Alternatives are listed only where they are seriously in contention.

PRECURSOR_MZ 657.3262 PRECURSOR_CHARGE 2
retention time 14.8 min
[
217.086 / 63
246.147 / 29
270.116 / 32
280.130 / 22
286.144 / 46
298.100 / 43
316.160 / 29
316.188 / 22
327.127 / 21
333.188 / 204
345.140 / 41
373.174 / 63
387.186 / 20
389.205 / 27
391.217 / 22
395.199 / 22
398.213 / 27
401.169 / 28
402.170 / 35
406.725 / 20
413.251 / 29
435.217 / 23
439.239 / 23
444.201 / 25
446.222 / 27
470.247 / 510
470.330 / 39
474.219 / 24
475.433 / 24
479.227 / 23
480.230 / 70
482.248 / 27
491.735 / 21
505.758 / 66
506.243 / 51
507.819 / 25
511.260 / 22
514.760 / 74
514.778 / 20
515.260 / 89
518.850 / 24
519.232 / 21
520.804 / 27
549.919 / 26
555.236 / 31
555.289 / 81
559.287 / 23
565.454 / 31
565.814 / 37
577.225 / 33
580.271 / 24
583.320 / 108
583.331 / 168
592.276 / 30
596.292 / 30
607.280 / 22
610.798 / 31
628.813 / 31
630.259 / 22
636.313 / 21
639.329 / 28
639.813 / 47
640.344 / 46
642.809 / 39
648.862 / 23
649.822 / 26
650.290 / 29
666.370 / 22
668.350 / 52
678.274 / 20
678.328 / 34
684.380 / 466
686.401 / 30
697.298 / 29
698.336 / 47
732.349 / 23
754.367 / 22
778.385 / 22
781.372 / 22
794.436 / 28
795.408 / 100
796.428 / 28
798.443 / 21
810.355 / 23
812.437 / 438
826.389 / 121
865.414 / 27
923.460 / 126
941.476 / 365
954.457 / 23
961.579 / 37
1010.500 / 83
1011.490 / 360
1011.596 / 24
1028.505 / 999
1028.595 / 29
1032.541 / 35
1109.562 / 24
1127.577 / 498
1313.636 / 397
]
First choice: GEVSEQTIHSAR
Match probability: 99%
Alternative assignments: n/a
Modifications: none | Backbone bonds with an ion: 9 of 11 | Protein: GTP cyclohydrolase 1 type 2 homolog (ybgI, P0AFP8) | Position in protein: 193-204 | Taxon: Escherichia coli | Neutral mass: 1312.638 Da | Order not shown by the fragments: S10-R12
What each peak is: 333.188 (y3+); 470.247 (y4+); 583.331 (y5+); 684.380 (y6+); 812.437 (y7+); 406.725 (y7++); 941.476 (y8+); 1028.505 (y9+); 514.760 (y9++); 1127.577 (y10+); 628.813 (y11++); 286.144 (b3+); 373.174 (b4+); 316.160 (y3-NH3+); 666.370 (y6-H2O+); 794.436 (y7-H2O+); 795.408 (y7-NH3+); 398.213 (y7-NH3++); 923.460 (y8-H2O+); 1010.500 (y9-H2O+); 1011.490 (y9-NH3+); 505.758 (y9-H2O++); 506.243 (y9-NH3++); 1109.562 (y10-H2O+); 555.289 (y10-H2O++); 826.389 (b8-H2O+); 1313.636 (precursor+); 327.127 (int SEQ-H2O); 345.140 (int SEQ); 515.260 (y9++ 13C)

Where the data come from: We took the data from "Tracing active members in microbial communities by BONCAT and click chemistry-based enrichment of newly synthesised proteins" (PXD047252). Species listed for the study: Saccharomyces cerevisiae and Escherichia coli str. K-12 substr. W3110. Recorded for this sample: extract: newly synthesised protein eluate (amino acid-blocked streptavidin beads). Digestion enzyme: trypsin. Measurements were performed with Bruker Daltonics timsTOF series as the instrument.